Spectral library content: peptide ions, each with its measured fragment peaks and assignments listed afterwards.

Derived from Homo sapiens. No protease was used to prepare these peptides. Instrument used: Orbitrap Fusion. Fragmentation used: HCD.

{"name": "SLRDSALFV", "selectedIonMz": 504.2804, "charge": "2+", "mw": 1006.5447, "peaks": [
  {"moz": 82.600, "abundance": 22},
  {"moz": 84.081, "abundance": 76},
  {"moz": 86.096, "abundance": 543, "ion": "L/I immonium"},
  {"moz": 110.071, "abundance": 47},
  {"moz": 118.086, "abundance": 194, "ion": "y1"},
  {"moz": 120.081, "abundance": 1000, "ion": "F immonium"},
  {"moz": 129.102, "abundance": 149},
  {"moz": 132.102, "abundance": 51},
  {"moz": 136.076, "abundance": 29},
  {"moz": 143.118, "abundance": 43},
  {"moz": 157.134, "abundance": 318, "ion": "int(AL-28)"},
  {"moz": 171.113, "abundance": 23},
  {"moz": 173.129, "abundance": 82, "ion": "a2"},
  {"moz": 185.129, "abundance": 148, "ion": "int(AL)"},
  {"moz": 185.165, "abundance": 20},
  {"moz": 186.124, "abundance": 56},
  {"moz": 201.123, "abundance": 51, "ion": "b2"},
  {"moz": 219.149, "abundance": 22},
  {"moz": 229.118, "abundance": 28},
  {"moz": 233.165, "abundance": 25, "ion": "int(LF-28)"},
  {"moz": 249.124, "abundance": 33},
  {"moz": 255.145, "abundance": 41},
  {"moz": 261.161, "abundance": 21, "ion": "int(LF)"},
  {"moz": 265.155, "abundance": 289, "ion": "y2"},
  {"moz": 277.119, "abundance": 26},
  {"moz": 300.156, "abundance": 39},
  {"moz": 344.182, "abundance": 20},
  {"moz": 357.225, "abundance": 23, "ion": "b3"},
  {"moz": 358.209, "abundance": 27},
  {"moz": 372.206, "abundance": 26, "ion": "b7^2+"},
  {"moz": 403.737, "abundance": 25},
  {"moz": 411.234, "abundance": 50},
  {"moz": 411.735, "abundance": 124},
  {"moz": 431.743, "abundance": 92},
  {"moz": 436.735, "abundance": 47, "ion": "b8-18^2+"},
  {"moz": 438.249, "abundance": 30},
  {"moz": 445.741, "abundance": 204, "ion": "b8^2+"},
  {"moz": 472.252, "abundance": 23, "ion": "b4"},
  {"moz": 482.273, "abundance": 40},
  {"moz": 494.794, "abundance": 31},
  {"moz": 495.278, "abundance": 35, "ion": "prec-18^2+"},
  {"moz": 531.289, "abundance": 25, "ion": "a5"},
  {"moz": 544.346, "abundance": 37},
  {"moz": 545.349, "abundance": 65},
  {"moz": 559.284, "abundance": 47, "ion": "b5"},
  {"moz": 562.306, "abundance": 24},
  {"moz": 595.357, "abundance": 31},
  {"moz": 602.326, "abundance": 137, "ion": "a6"},
  {"moz": 630.321, "abundance": 208, "ion": "b6"},
  {"moz": 663.355, "abundance": 27},
  {"moz": 674.391, "abundance": 47},
  {"moz": 675.393, "abundance": 61},
  {"moz": 715.409, "abundance": 288, "ion": "a7"},
  {"moz": 743.404, "abundance": 738, "ion": "b7"},
  {"moz": 777.388, "abundance": 41},
  {"moz": 795.435, "abundance": 20},
  {"moz": 805.454, "abundance": 23},
  {"moz": 806.465, "abundance": 44},
  {"moz": 821.459, "abundance": 67},
  {"moz": 822.462, "abundance": 164},
  {"moz": 836.486, "abundance": 20},
  {"moz": 862.477, "abundance": 72, "ion": "a8"},
  {"moz": 875.488, "abundance": 33},
  {"moz": 890.472, "abundance": 274, "ion": "b8"}
]}
Confidence in the match: 99%

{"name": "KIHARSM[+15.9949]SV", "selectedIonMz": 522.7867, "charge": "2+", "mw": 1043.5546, "peaks": [
  {"moz": 84.081, "abundance": 961, "ion": "K-17 immonium"},
  {"moz": 86.096, "abundance": 125, "ion": "L/I immonium"},
  {"moz": 87.079, "abundance": 41},
  {"moz": 91.057, "abundance": 58},
  {"moz": 101.107, "abundance": 74, "ion": "a1"},
  {"moz": 110.071, "abundance": 379, "ion": "H immonium"},
  {"moz": 118.086, "abundance": 42, "ion": "y1"},
  {"moz": 129.102, "abundance": 1000},
  {"moz": 166.061, "abundance": 60},
  {"moz": 167.055, "abundance": 257},
  {"moz": 169.052, "abundance": 84},
  {"moz": 173.483, "abundance": 248},
  {"moz": 197.165, "abundance": 220},
  {"moz": 205.118, "abundance": 75, "ion": "y2"},
  {"moz": 209.103, "abundance": 146},
  {"moz": 211.118, "abundance": 41},
  {"moz": 214.191, "abundance": 63, "ion": "a2"},
  {"moz": 221.140, "abundance": 54},
  {"moz": 223.064, "abundance": 91},
  {"moz": 224.175, "abundance": 61, "ion": "b2-18"},
  {"moz": 242.186, "abundance": 87, "ion": "b2"},
  {"moz": 251.150, "abundance": 88},
  {"moz": 299.062, "abundance": 258},
  {"moz": 300.063, "abundance": 292},
  {"moz": 301.059, "abundance": 617},
  {"moz": 303.055, "abundance": 81},
  {"moz": 320.661, "abundance": 98},
  {"moz": 346.975, "abundance": 76},
  {"moz": 352.660, "abundance": 66},
  {"moz": 361.028, "abundance": 60},
  {"moz": 361.236, "abundance": 62, "ion": "b3-18"},
  {"moz": 370.196, "abundance": 328, "ion": "y7-64^2+"},
  {"moz": 379.246, "abundance": 89, "ion": "b3"},
  {"moz": 398.306, "abundance": 42},
  {"moz": 402.196, "abundance": 952, "ion": "y7^2+"},
  {"moz": 417.035, "abundance": 52},
  {"moz": 418.036, "abundance": 90},
  {"moz": 419.033, "abundance": 83},
  {"moz": 420.730, "abundance": 61, "ion": "b7^2+"},
  {"moz": 458.737, "abundance": 195, "ion": "y8^2+"},
  {"moz": 473.250, "abundance": 88},
  {"moz": 477.732, "abundance": 43},
  {"moz": 490.785, "abundance": 771, "ion": "prec-64^2+"},
  {"moz": 503.259, "abundance": 78},
  {"moz": 506.106, "abundance": 124},
  {"moz": 507.278, "abundance": 54},
  {"moz": 513.779, "abundance": 91, "ion": "prec-18^2+"},
  {"moz": 514.272, "abundance": 155, "ion": "prec-17^2+"},
  {"moz": 531.288, "abundance": 87, "ion": "y5-64"},
  {"moz": 595.288, "abundance": 96, "ion": "y5"},
  {"moz": 602.327, "abundance": 453, "ion": "y6-64"},
  {"moz": 640.315, "abundance": 151},
  {"moz": 666.324, "abundance": 431, "ion": "y6"},
  {"moz": 704.311, "abundance": 44},
  {"moz": 712.357, "abundance": 43},
  {"moz": 721.374, "abundance": 42},
  {"moz": 722.357, "abundance": 63},
  {"moz": 739.384, "abundance": 891, "ion": "y7-64"},
  {"moz": 753.401, "abundance": 49},
  {"moz": 788.342, "abundance": 43},
  {"moz": 803.382, "abundance": 791, "ion": "y7"},
  {"moz": 852.467, "abundance": 309, "ion": "y8-64"},
  {"moz": 916.464, "abundance": 168, "ion": "y8"},
  {"moz": 926.441, "abundance": 49}
]}
Confidence in the match: 99%

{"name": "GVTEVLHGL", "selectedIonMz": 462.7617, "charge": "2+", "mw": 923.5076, "peaks": [
  {"moz": 84.044, "abundance": 45, "ion": "E-18 immonium"},
  {"moz": 84.081, "abundance": 86},
  {"moz": 86.096, "abundance": 982, "ion": "L/I immonium"},
  {"moz": 89.060, "abundance": 85},
  {"moz": 91.057, "abundance": 43},
  {"moz": 110.071, "abundance": 458, "ion": "H immonium"},
  {"moz": 118.086, "abundance": 56},
  {"moz": 120.081, "abundance": 165},
  {"moz": 127.087, "abundance": 52},
  {"moz": 129.102, "abundance": 1000, "ion": "a2"},
  {"moz": 132.102, "abundance": 175, "ion": "y1"},
  {"moz": 136.076, "abundance": 36},
  {"moz": 143.118, "abundance": 53},
  {"moz": 155.082, "abundance": 37},
  {"moz": 157.097, "abundance": 325, "ion": "b2"},
  {"moz": 167.056, "abundance": 55},
  {"moz": 173.482, "abundance": 40},
  {"moz": 175.108, "abundance": 77},
  {"moz": 195.088, "abundance": 83, "ion": "int(HG)"},
  {"moz": 199.181, "abundance": 287},
  {"moz": 203.103, "abundance": 142, "ion": "int(TE-28)"},
  {"moz": 203.139, "abundance": 140},
  {"moz": 226.155, "abundance": 56},
  {"moz": 227.176, "abundance": 167},
  {"moz": 231.098, "abundance": 206, "ion": "int(TE)"},
  {"moz": 233.165, "abundance": 143},
  {"moz": 240.135, "abundance": 37, "ion": "b3-18"},
  {"moz": 251.151, "abundance": 116, "ion": "int(LH)"},
  {"moz": 258.145, "abundance": 72, "ion": "b3"},
  {"moz": 261.160, "abundance": 174},
  {"moz": 283.177, "abundance": 49},
  {"moz": 308.172, "abundance": 41, "ion": "y3-18"},
  {"moz": 326.183, "abundance": 387, "ion": "y3"},
  {"moz": 330.167, "abundance": 85, "ion": "int(VTE)"},
  {"moz": 350.219, "abundance": 60, "ion": "int(VLH)"},
  {"moz": 359.029, "abundance": 191},
  {"moz": 369.178, "abundance": 42, "ion": "b4-18"},
  {"moz": 371.200, "abundance": 42},
  {"moz": 374.244, "abundance": 70},
  {"moz": 384.717, "abundance": 376, "ion": "y7^2+"},
  {"moz": 396.261, "abundance": 78},
  {"moz": 404.230, "abundance": 34},
  {"moz": 429.090, "abundance": 77},
  {"moz": 430.090, "abundance": 95},
  {"moz": 439.267, "abundance": 179, "ion": "y4"},
  {"moz": 445.121, "abundance": 102},
  {"moz": 446.122, "abundance": 169},
  {"moz": 453.757, "abundance": 513, "ion": "prec-18^2+"},
  {"moz": 486.257, "abundance": 39, "ion": "b5"},
  {"moz": 497.309, "abundance": 48},
  {"moz": 538.336, "abundance": 248, "ion": "y5"},
  {"moz": 552.315, "abundance": 42},
  {"moz": 568.346, "abundance": 73},
  {"moz": 580.310, "abundance": 57},
  {"moz": 649.368, "abundance": 36, "ion": "y6-18"},
  {"moz": 667.378, "abundance": 175, "ion": "y6"},
  {"moz": 681.430, "abundance": 59},
  {"moz": 698.421, "abundance": 44},
  {"moz": 699.440, "abundance": 487},
  {"moz": 723.477, "abundance": 37},
  {"moz": 749.476, "abundance": 70},
  {"moz": 768.425, "abundance": 584, "ion": "y7"},
  {"moz": 794.513, "abundance": 161},
  {"moz": 812.522, "abundance": 65}
]}
Confidence in the match: 99%